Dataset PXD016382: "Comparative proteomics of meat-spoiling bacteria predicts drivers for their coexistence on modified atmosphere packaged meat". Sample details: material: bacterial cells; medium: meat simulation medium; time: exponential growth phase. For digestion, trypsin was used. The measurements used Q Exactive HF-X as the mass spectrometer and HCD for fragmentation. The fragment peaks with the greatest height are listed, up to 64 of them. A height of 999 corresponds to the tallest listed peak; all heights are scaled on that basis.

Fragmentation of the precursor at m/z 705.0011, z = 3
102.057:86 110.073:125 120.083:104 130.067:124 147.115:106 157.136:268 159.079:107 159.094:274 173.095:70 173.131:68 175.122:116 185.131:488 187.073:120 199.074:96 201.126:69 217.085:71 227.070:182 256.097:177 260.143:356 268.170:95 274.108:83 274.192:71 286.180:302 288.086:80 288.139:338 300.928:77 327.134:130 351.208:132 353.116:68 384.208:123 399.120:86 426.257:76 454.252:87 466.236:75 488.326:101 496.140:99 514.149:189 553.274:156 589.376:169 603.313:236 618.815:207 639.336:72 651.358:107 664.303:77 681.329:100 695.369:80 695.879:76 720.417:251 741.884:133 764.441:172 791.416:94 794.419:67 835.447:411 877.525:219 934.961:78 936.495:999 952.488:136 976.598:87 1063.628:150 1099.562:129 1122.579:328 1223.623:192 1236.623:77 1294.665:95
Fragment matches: {"102.057": "a1+", "110.073": "imm(H)", "120.083": "imm(F)", "147.115": "y1+", "217.085": "a2+", "227.070": "b2-H2O+", "274.108": "a3+", "288.086": "int(DGD)", "351.208": "y3+", "384.208": "int(FVH)", "399.120": "b4-H2O+", "466.236": "y4+", "514.149": "b5-H2O+", "553.274": "y5+", "618.815": "y11++", "664.303": "y6-NH3+", "681.329": "y6+", "741.884": "y13++", "791.416": "y14++", "794.419": "y7+", "934.961": "y17++", "952.488": "y9+", "1099.562": "y10+", "1236.623": "y11+"}
Best candidate: EDGDDVFVHFSAIQSDGFK
ID confidence: high
Modifications: none
Molecular formula: C94H133N23O33
Intensity explained: 27%
Backbone bonds with an ion: 12 of 18
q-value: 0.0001
Residues the ladder does not order: E1-D2, G3-D5, F7-V8, S11-A12, G17-F18
Further peaks fit a co-eluting peptide: DASASVILNNLYK [z=2] - b2+ 187.073, y5+ 651.358, y6+ 764.441, y7+ 877.525, y8+ 976.598, y9+ 1063.628